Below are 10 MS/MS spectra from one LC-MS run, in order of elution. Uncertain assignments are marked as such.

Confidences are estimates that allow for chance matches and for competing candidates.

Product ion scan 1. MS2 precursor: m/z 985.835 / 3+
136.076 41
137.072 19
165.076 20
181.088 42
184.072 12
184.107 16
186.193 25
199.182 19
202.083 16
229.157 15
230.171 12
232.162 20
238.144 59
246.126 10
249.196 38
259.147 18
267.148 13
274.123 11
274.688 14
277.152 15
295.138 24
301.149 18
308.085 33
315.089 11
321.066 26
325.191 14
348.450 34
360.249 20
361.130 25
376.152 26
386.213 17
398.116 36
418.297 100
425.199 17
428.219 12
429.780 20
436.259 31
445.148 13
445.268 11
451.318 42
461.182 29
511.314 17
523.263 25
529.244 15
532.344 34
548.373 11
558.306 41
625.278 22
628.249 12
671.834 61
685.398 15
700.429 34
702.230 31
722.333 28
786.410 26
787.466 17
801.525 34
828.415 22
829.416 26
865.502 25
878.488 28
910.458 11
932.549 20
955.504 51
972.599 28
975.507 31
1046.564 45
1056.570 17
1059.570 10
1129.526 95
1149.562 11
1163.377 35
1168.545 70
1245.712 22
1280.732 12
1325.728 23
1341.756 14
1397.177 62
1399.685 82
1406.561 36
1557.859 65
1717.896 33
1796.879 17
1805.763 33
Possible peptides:
1) [TMTpro]-LNSVC[Carbamidomethyl]ISC[Carbamidomethyl]C[Carbamidomethyl]NTPLC[Carbamidomethyl]NGPRPK[TMTpro] (99%)
Modifications: a TMTpro tag on the N-terminus, carbamidomethylation on C5, carbamidomethylation on C8, carbamidomethylation on C9, carbamidomethylation on C14 and a TMTpro tag on K20
Protein match: Ly6/PLAUR domain-containing protein 1 (LYPD1, Q8N2G4)
Position in protein: 93-112
Identified fragments:
* 451.32 = y1
* 548.37 = y2
* 274.69 = y2++
* 801.53 = y4
* 429.78 = y5++
* 972.60 = y6
* 1245.71 = y8
* 1557.86 = y11
* 1717.90 = y12
* 418.30 = b1
* 532.34 = b2
* 878.49 = b5
* 558.31 = y7-NH3++
* 1325.73 = y9-NH3
* 700.43 = b4-H2O
* 301.15 = int(NSV)
* 461.18 = int(NSVC[Carbamidomethyl])

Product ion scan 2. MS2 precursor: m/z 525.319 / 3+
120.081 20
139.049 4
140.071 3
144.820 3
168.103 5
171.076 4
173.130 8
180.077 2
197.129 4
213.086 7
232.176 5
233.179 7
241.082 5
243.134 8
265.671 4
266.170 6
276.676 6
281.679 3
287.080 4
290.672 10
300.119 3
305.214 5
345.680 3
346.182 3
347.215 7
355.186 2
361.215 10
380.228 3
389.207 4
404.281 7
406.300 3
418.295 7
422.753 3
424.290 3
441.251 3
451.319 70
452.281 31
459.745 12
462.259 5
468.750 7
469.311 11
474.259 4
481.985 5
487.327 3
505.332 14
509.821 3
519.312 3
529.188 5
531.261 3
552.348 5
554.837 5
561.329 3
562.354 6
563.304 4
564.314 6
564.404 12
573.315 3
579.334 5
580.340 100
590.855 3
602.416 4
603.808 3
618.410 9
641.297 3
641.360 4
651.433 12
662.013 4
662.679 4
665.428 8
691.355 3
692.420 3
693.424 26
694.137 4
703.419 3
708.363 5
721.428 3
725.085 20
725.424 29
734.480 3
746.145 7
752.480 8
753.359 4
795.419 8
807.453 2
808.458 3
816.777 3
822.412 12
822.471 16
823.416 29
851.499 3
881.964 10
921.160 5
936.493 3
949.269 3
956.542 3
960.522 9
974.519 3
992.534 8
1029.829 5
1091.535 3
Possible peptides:
1) [TMTpro]-FQLETSLK[TMTpro] (99%)
Modifications: a TMTpro tag on the N-terminus and a TMTpro tag on K8
Protein match: Aldo-keto reductase family 7 member A3 (AKR7A3, O95154)
Position in protein: 93-100
Identified fragments:
* 451.32 = y1
* 564.40 = y2
* 651.43 = y3
* 752.48 = y4
* 452.28 = b1
* 580.34 = b2
* 693.42 = b3
* 822.47 = b4
* 992.53 = b6-H2O
* 424.29 = a1
* 552.35 = a2
* 665.43 = a3
* 519.31 = precursor-H2O+++
* 243.13 = int(LE)
* 120.08 = imm(F)
* 305.21 = tag ion

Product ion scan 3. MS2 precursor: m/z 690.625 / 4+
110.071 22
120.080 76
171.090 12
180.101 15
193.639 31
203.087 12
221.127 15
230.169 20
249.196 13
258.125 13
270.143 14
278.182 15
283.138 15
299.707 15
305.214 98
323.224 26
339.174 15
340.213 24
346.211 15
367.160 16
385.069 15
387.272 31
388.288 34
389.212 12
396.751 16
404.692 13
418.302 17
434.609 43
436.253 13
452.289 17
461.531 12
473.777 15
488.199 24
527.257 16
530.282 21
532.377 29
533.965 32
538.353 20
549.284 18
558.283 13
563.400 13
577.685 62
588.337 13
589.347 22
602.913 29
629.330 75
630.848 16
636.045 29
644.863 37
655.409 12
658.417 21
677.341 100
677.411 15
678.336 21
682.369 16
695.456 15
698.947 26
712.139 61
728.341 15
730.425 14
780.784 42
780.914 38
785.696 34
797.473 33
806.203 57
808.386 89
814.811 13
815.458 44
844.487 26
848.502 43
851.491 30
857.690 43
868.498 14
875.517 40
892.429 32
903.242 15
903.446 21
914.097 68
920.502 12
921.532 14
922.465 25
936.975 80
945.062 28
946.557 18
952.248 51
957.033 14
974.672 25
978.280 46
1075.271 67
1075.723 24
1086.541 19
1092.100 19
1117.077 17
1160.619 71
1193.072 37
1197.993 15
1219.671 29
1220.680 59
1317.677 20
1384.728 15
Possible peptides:
1) [TMTpro]-EGADMLM[Oxidation]VK[TMTpro]PGMPYLDIVR (55%)
2) another sequence or form (45%)
Identified fragments:
* 387.27 = y3
* 1160.62 = y10
* 677.34 = b4
* 808.39 = b5
* 903.45 = b6-H2O
* 920.50 = precursor+++
* 305.21 = tag ion

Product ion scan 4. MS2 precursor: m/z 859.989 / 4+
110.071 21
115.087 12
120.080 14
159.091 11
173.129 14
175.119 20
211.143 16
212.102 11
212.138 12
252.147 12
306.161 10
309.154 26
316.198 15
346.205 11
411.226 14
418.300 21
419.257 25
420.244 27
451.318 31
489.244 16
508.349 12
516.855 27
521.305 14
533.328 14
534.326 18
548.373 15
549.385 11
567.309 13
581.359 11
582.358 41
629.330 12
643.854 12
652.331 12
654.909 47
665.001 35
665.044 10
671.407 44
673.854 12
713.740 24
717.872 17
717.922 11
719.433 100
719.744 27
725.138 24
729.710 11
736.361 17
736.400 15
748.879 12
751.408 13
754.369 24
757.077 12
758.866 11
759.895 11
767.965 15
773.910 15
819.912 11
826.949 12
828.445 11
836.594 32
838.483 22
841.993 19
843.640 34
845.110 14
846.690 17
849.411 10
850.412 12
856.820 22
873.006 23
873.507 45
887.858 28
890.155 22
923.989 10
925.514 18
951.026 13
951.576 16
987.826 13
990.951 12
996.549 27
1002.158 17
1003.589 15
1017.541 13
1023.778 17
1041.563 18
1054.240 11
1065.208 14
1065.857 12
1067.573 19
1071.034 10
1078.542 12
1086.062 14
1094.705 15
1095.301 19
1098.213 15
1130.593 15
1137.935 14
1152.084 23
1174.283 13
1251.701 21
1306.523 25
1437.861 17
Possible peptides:
1) [TMTpro]-VK[TMTpro]PVFEEPPNPTNVEISLQQMK[TMTpro] (90%)
Modifications: a TMTpro tag on the N-terminus, a TMTpro tag on K2 and a TMTpro tag on K22
Protein match: Tropomodulin-2 (TMOD2, Q9NZR1)
Position in protein: 172-193
Identified fragments:
* 451.32 = y1
* 582.36 = y2
* 838.48 = y4
* 951.58 = y5
* 836.59 = b2
* 516.86 = b4++
* 654.91 = b6++
* 1437.86 = b7
* 719.43 = b7++
* 767.97 = b8++
* 873.51 = b10++
* 411.23 = y4-NH3++
* 508.35 = b4-NH3++
* 309.15 = int(PPN)
* 120.08 = imm(F)

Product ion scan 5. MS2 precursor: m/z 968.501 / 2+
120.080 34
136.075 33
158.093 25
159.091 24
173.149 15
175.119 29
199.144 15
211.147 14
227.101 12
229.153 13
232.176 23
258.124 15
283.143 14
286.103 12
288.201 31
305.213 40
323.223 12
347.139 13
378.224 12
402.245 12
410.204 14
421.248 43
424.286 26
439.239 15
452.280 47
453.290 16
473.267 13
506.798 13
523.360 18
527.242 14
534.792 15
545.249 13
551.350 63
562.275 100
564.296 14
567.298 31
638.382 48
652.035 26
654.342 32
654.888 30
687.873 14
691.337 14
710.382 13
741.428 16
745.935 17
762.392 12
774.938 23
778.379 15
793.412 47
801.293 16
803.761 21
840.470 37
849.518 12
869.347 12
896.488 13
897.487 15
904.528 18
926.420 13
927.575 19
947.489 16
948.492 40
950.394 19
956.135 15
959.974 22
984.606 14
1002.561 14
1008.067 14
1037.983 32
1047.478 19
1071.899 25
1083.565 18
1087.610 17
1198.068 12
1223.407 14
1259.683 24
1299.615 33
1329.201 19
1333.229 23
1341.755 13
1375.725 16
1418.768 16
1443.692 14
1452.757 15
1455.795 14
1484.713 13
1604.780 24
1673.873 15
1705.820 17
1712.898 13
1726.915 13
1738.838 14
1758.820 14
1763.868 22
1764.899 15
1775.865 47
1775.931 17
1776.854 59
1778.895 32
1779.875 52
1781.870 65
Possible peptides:
1) [TMTpro]-FVSPLYFTDC[Carbamidomethyl]NLR (99%)
Modifications: a TMTpro tag on the N-terminus and carbamidomethylation on C10
Protein match: Alpha-mannosidase 2C1 (MAN2C1, Q9NTJ4)
Position in protein: 20-32
Identified fragments:
* 175.12 = y1
* 288.20 = y2
* 402.25 = y3
* 562.28 = y4
* 1484.71 = y12
* 452.28 = b1
* 551.35 = b2
* 638.38 = b3
* 1259.68 = b8
* 158.09 = y1-NH3
* 545.25 = y4-NH3
* 424.29 = a1
* 523.36 = a2
* 959.97 = precursor-NH3++
* 120.08 = imm(F)
* 136.08 = imm(Y)
* 305.21 = tag ion

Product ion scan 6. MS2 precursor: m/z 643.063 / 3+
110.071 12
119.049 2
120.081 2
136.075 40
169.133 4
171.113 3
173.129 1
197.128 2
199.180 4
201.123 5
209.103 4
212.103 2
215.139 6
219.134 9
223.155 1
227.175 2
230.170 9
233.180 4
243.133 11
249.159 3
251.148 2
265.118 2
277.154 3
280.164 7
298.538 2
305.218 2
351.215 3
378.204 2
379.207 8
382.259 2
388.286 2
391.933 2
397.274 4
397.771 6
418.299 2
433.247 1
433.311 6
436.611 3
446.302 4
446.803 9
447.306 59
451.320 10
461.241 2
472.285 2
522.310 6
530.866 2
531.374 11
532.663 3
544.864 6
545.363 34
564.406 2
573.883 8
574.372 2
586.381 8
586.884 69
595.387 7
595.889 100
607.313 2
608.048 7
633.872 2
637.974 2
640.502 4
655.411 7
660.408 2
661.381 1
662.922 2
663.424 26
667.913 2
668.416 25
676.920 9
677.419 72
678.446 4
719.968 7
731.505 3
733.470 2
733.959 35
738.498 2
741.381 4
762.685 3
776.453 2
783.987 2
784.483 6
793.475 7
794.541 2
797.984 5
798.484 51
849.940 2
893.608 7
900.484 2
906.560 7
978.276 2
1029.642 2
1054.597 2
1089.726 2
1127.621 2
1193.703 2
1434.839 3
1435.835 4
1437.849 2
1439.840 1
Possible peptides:
1) [TMTpro]-GK[TMTpro]VPVTYLELLS (99%)
Modifications: a TMTpro tag on the N-terminus and a TMTpro tag on K2
Protein match: Endophilin-B2 (SH3GLB2, Q9NR46)
Position in protein: 384-395
Identified fragments:
* 219.13 = y2
* 794.54 = b2
* 397.77 = b2++
* 893.61 = b3
* 447.31 = b3++
* 1089.73 = b5
* 545.36 = b5++
* 595.89 = b6++
* 677.42 = b7++
* 733.96 = b8++
* 798.48 = b9++
* 201.12 = y2-H2O
* 586.88 = b6-H2O++
* 668.42 = b7-H2O++
* 169.13 = int(VP-CO)
* 197.13 = int(VP)
* 199.18 = int(LL-CO)
* 215.14 = int(LE-CO)
* 227.18 = int(LL)
* 243.13 = int(LE)
* 249.16 = int(YL-CO)
* 265.12 = int(TY)
* 277.15 = int(YL)
* 378.20 = int(TYL)
* 461.24 = int(PVTY)
* 136.08 = imm(Y)

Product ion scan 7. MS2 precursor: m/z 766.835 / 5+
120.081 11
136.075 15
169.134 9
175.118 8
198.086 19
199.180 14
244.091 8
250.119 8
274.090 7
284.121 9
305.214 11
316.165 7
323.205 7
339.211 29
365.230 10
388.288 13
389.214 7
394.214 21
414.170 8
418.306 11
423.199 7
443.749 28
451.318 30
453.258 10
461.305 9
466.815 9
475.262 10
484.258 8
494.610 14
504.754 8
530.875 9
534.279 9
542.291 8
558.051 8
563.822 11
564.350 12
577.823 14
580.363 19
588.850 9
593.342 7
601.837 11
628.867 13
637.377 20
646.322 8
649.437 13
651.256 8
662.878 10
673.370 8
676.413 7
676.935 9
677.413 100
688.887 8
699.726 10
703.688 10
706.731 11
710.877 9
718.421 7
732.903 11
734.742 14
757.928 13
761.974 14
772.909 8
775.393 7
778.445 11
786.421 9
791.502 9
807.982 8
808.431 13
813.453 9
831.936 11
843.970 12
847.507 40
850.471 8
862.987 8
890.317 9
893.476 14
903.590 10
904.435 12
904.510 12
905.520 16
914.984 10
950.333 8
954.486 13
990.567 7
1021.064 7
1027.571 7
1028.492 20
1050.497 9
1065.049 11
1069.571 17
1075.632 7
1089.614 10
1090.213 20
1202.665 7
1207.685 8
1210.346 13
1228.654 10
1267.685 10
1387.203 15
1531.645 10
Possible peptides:
1) [TMTpro]-AVDQSVLLMK[TMTpro]PDAELSASSVYNLLPEK[TMTpro] (90%)
Modifications: a TMTpro tag on the N-terminus, a TMTpro tag on K10 and a TMTpro tag on K27
Protein match: Alpha-2-macroglobulin (A2M, P01023)
Position in protein: 599-625
Identified fragments:
* 451.32 = y1
* 580.36 = y2
* 677.41 = y3
* 339.21 = y3++
* 903.59 = y5
* 862.99 = y13++
* 904.51 = b6
* 847.51 = b10++
* 718.42 = y10-H2O++
* 1267.69 = b19-NH3++
* 284.12 = int(PDA)
* 136.08 = imm(Y)
* 305.21 = tag ion

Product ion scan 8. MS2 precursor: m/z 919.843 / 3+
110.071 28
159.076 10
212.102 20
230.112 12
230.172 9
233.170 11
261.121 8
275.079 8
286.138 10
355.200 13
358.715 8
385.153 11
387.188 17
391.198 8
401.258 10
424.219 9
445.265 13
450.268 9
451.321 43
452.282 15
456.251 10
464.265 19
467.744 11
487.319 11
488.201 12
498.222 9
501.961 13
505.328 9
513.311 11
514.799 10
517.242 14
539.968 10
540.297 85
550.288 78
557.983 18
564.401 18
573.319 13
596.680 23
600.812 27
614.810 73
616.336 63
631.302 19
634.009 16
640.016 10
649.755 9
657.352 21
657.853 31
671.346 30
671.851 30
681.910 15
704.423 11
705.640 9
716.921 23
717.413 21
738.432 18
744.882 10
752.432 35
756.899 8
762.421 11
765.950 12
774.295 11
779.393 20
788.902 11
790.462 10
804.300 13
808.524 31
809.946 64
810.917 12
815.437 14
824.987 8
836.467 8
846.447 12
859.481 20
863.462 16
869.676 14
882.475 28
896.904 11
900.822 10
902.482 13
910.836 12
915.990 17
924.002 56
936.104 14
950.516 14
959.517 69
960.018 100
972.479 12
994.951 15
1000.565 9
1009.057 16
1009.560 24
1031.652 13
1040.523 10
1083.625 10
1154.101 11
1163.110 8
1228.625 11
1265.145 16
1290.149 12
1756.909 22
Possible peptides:
1) [TMTpro]-TVIGDHGDELFSVFGAPFLK[TMTpro] (99%)
Modifications: a TMTpro tag on the N-terminus and a TMTpro tag on K20
Protein match: Liver carboxylesterase 1 (CES1, P23141)
Position in protein: 463-482
Identified fragments:
* 451.32 = y1
* 564.40 = y2
* 808.52 = y4
* 915.99 = y14++
* 505.33 = b2
* 790.46 = b5
* 464.27 = b6++
* 550.29 = b8++
* 1228.63 = b9
* 614.81 = b9++
* 671.35 = b10++
* 744.88 = b11++
* 1154.10 = b19++
* 487.32 = b2-H2O
* 779.39 = b12-H2O++
* 902.48 = b14-H2O++
* 286.14 = int(IGD)
* 391.20 = int(SVFG)
* 110.07 = imm(H)
* 671.85 = b10++ 13C

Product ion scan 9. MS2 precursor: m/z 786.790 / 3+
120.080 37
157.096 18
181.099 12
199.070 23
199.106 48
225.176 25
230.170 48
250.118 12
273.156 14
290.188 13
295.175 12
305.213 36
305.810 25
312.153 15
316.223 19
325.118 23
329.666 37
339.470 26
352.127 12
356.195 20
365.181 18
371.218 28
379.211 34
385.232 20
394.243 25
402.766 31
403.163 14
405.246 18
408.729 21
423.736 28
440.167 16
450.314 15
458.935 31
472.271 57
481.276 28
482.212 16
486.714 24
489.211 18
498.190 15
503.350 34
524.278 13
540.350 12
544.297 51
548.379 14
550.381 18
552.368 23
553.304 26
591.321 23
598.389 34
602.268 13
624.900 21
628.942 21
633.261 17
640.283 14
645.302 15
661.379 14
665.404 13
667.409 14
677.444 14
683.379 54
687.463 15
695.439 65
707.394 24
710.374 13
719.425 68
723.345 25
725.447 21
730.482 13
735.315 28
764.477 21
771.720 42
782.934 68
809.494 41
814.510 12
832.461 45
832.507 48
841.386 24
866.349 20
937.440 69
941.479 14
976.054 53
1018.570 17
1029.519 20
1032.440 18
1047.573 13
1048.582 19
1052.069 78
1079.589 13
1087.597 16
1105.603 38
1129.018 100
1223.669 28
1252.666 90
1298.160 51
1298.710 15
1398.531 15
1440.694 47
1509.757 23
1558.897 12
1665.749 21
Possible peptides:
1) [TMTpro]-VVSEIESGFLLANPFK[TMTpro] (99%)
Modifications: a TMTpro tag on the N-terminus and a TMTpro tag on K16
Protein match: Sodium channel protein type 7 subunit alpha (SCN7A, Q01118)
Position in protein: 1595-1610
Identified fragments:
* 598.39 = y2
* 695.44 = y3
* 405.25 = y4++
* 503.35 = b2
* 719.43 = b4
* 832.51 = b5
* 1048.58 = b7
* 1105.60 = b8
* 1252.67 = b9
* 1087.60 = b8-H2O
* 120.08 = imm(F)
* 305.21 = tag ion

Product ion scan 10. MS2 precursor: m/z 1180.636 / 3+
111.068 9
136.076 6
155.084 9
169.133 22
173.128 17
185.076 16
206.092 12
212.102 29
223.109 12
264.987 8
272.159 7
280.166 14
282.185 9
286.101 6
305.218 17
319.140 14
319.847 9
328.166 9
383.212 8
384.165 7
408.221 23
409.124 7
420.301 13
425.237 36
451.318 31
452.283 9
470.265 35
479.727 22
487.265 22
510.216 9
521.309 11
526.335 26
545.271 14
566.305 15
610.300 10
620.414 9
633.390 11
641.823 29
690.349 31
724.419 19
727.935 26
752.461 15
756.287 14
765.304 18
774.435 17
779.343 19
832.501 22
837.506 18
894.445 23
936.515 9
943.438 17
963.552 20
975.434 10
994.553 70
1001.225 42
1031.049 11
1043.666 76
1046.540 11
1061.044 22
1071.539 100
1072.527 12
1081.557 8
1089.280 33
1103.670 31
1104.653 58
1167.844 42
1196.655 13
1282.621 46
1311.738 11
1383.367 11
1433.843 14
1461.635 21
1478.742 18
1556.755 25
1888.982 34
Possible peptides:
1) [TMTpro]-FM[Oxidation]C[Carbamidomethyl]AQLPNPVLDSISIIDTPGILSGEK[TMTpro] (90%)
Modifications: a TMTpro tag on the N-terminus, oxidation on M2, carbamidomethylation on C3 and a TMTpro tag on K27
Protein match: EH domain-containing protein 1 (EHD1, Q9H4M9)
Position in protein: 136-162
Identified fragments:
* 451.32 = y1
* 724.42 = y4
* 837.51 = y5
* 1104.65 = y8
* 1433.84 = y11
* 452.28 = b1
* 1071.54 = b6
* 1282.62 = b8
* 1478.74 = b10
* 894.45 = b5-CH4SO
* 1888.98 = b14-H2O
* 408.22 = int(PNPV)
* 425.24 = int(PVLD)
* 521.31 = int(PNPVL)

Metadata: The sample material stems from Homo sapiens. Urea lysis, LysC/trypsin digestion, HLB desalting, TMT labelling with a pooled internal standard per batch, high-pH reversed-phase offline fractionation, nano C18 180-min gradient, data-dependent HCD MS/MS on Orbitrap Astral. Sample details: run type: fraction series; material: spinal cord tissue; extract: high-pH reversed-phase peptide fraction; fraction: 23. Digestion: trypsin. Data were collected with HCD fragmentation on Orbitrap Astral.